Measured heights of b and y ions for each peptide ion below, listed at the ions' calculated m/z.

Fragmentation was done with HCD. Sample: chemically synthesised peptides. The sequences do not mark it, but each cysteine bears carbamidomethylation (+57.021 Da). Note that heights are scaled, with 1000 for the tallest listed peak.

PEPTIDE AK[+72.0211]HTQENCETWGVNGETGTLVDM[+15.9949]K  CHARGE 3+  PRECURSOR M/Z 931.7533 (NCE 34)
BEGIN PEAKS
147.1128 / 502 y1
294.1482 / 843 y2
409.1751 / 1000 y3
409.2194 / 460 b3
508.2436 / 669 y4
767.3682 / 595 b6
779.3968 / 321 y7
880.4445 / 713 y8
1066.5085 / 703 y10
1180.5514 / 612 y11
END PEAKS

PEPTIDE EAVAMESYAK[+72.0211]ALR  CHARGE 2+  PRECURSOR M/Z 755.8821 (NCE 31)
BEGIN PEAKS
175.1190 / 1000 y1
201.0870 / 506 b2
288.2030 / 75 y2
300.1554 / 292 b3
359.2401 / 66 y3
371.1925 / 84 b4
502.2330 / 36 b5
505.2693 / 19 y8^2+
559.3562 / 33 y4
630.3933 / 33 y5
691.3608 / 61 y12^2+
793.4567 / 156 y6
880.4887 / 183 y7
1009.5313 / 385 y8
1140.5718 / 303 y9
1211.6089 / 258 y10
1310.6772 / 55 y11
END PEAKS

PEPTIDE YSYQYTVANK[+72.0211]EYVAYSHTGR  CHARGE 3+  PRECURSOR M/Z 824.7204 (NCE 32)
BEGIN PEAKS
175.1190 / 392 y1
232.1404 / 169 y2
251.1026 / 406 b2
279.1432 / 187 y5^2+
333.1881 / 236 y3
396.1934 / 155 y7^2+
414.1660 / 157 b3
470.2470 / 335 y4
542.2245 / 248 b4
557.2791 / 788 y5
591.7805 / 101 y10^2+
645.8037 / 57 b10^2+
691.8386 / 37 y11^2+
705.2878 / 36 b5
720.3423 / 708 y6
748.8600 / 32 y12^2+
784.3786 / 358 y13^2+
791.3795 / 1000 y7
833.9128 / 80 y14^2+
884.4366 / 206 y15^2+
890.4479 / 376 y8
905.4039 / 43 b7
958.4411 / 30 b15^2+
965.9683 / 482 y16^2+
976.4411 / 23 b8
1029.9976 / 35 y17^2+
1053.5112 / 499 y9
1155.0453 / 60 y19^2+
1182.5538 / 571 y10
1382.6699 / 94 y11
1419.6427 / 8 b11
1496.7129 / 82 y12
1567.7500 / 38 y13
1767.8661 / 18 y15
END PEAKS

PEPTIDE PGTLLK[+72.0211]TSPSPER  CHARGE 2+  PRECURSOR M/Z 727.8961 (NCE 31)
BEGIN PEAKS
155.0815 / 111 b2
175.1190 / 1000 y1
256.1292 / 258 b3
304.1616 / 45 y2
369.2133 / 307 b4
392.2342 / 47 b7^2+
435.7502 / 11 b8^2+
482.2973 / 96 b5
484.2766 / 32 b9^2+
487.2511 / 50 y8^2+
488.2463 / 29 y4
585.2991 / 139 y5
672.3311 / 214 y6
682.4134 / 65 b6
773.3788 / 451 y7
870.4931 / 26 b8
973.4949 / 296 y8
1054.5779 / 16 b10
1086.5790 / 232 y9
1300.7107 / 8 y11
1357.7322 / 102 y12
END PEAKS

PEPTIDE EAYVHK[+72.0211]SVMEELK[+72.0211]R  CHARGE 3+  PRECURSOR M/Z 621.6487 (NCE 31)
BEGIN PEAKS
175.1190 / 358 y1
188.1212 / 4 y2^2+
201.0870 / 125 b2
244.6632 / 21 y3^2+
300.6425 / 17 b5^2+
364.1503 / 12 b3
373.7058 / 14 y5^2+
375.2350 / 225 y2
400.7005 / 5 b6^2+
439.2260 / 106 y6^2+
463.2187 / 10 b4
488.3191 / 374 y3
617.3617 / 632 y4
623.7922 / 19 b10^2+
700.8638 / 133 y10^2+
744.8556 / 6 b12^2+
746.4043 / 1000 y5
750.3979 / 34 y11^2+
800.3937 / 63 b6
831.9296 / 54 y12^2+
867.4482 / 35 y13^2+
877.4448 / 712 y6
887.4258 / 72 b7
976.5132 / 88 y7
986.4942 / 74 b8
1063.5452 / 78 y8
1117.5347 / 26 b9
1246.5773 / 2 b10
1263.6613 / 37 y9
1375.6199 / 4 b11
1400.7202 / 8 y10
END PEAKS

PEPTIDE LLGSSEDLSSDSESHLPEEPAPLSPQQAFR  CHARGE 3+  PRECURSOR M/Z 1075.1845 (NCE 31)
BEGIN PEAKS
175.1190 / 390 y1
227.1754 / 910 b2
284.1969 / 393 b3
322.1874 / 101 y2
371.2289 / 357 b4
393.2245 / 159 y3
458.2609 / 30 b5
521.2831 / 18 y4
522.2853 / 850 y9^2+
557.8038 / 75 y10^2+
587.3035 / 102 b6
606.3302 / 150 y11^2+
670.8515 / 142 y12^2+
702.3304 / 250 b7
735.3728 / 18 y13^2+
746.3944 / 630 y6
772.8392 / 72 b15^2+
783.8992 / 287 y14^2+
815.4146 / 48 b8
829.3812 / 138 b16^2+
833.4265 / 377 y7
902.4465 / 89 b9
908.9706 / 70 y16^2+
942.4289 / 85 b18^2+
946.5105 / 80 y8
952.4867 / 26 y17^2+
1006.9502 / 213 b19^2+
1043.5632 / 1000 y9
1055.4766 / 293 b20^2+
1090.9951 / 75 b21^2+
1104.5055 / 13 b11
1114.6003 / 53 y10
1118.0375 / 221 y20^2+
1161.5535 / 261 y21^2+
1205.0695 / 485 y22^2+
1211.6531 / 924 y11
1261.6116 / 231 y23^2+
1319.1250 / 229 y24^2+
1340.6957 / 58 y12
1383.6462 / 238 y25^2+
1427.1624 / 242 y26^2+
1451.6831 / 35 b28^2+
1469.7383 / 50 y13
1470.6783 / 59 y27^2+
1499.1891 / 535 y28^2+
1544.6711 / 107 b15
1555.7311 / 17 y29^2+
1566.7911 / 630 y14
1657.7551 / 86 b16
1679.8751 / 56 y15
1816.9341 / 10 y16
1883.8505 / 20 b18
END PEAKS

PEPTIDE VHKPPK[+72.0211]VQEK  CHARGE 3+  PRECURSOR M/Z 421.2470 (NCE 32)
BEGIN PEAKS
119.0709 / 26 b2^2+
147.1128 / 586 y1
237.1346 / 623 b2
252.1448 / 26 y4^2+
276.1554 / 118 y2
365.2296 / 60 b3
380.2292 / 228 b6^2+
400.7292 / 92 y6^2+
429.7634 / 40 b7^2+
449.2556 / 514 y7^2+
462.2823 / 5 b4
493.7927 / 33 b8^2+
503.2824 / 179 y4
513.3031 / 1000 y8^2+
558.3140 / 213 b9^2+
581.8326 / 536 y9^2+
703.3985 / 74 y5
759.4512 / 32 b6
800.4512 / 317 y6
897.5040 / 932 y7
1025.5990 / 5 y8
END PEAKS